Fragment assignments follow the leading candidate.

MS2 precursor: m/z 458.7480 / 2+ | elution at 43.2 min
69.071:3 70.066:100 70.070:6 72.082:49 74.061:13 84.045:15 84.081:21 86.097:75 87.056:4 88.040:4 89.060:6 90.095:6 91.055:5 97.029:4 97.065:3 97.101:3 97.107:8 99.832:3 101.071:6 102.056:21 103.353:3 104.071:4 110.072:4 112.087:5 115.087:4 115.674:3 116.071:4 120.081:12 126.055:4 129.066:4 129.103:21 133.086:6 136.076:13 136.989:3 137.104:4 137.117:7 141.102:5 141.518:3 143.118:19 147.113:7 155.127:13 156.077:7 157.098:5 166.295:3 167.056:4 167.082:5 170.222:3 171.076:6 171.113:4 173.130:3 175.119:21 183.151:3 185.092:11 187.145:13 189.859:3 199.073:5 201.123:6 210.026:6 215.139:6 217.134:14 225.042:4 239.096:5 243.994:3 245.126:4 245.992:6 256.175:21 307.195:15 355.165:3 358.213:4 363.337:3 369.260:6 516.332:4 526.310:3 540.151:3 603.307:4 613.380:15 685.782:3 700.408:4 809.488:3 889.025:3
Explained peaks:
- immonium P, 70.066
- immonium T, 74.061
- immonium E-18, 84.045
- immonium L/I, 86.097
- a1, 102.056
- immonium F, 120.081
- y1-18, 137.117
- y1, 155.127
- b2-18, 199.073
- y2, 256.175
- y5^2, 307.195
- int(PFL), 358.213
- y3, 369.260
- y4, 516.332
- y5, 613.380
- y6, 700.408
Hits: {"ESSPFLTK[Label:13C(6)15N(2)]": "90%"}
PTMs: a heavy SILAC label on K8 | Elemental formula: C35[13C]6H65N7[15N]2O14 | Calculated mass: 915.4793 Da | Intensity explained: 44% | Bond coverage: 6 of 7 | Observed mass: 915.481 Da | Stretches of unproven order: E1-S2

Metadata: The proteins had been digested by trypsin. The spectra come from Q Exactive Plus, and fragmentation was by HCD.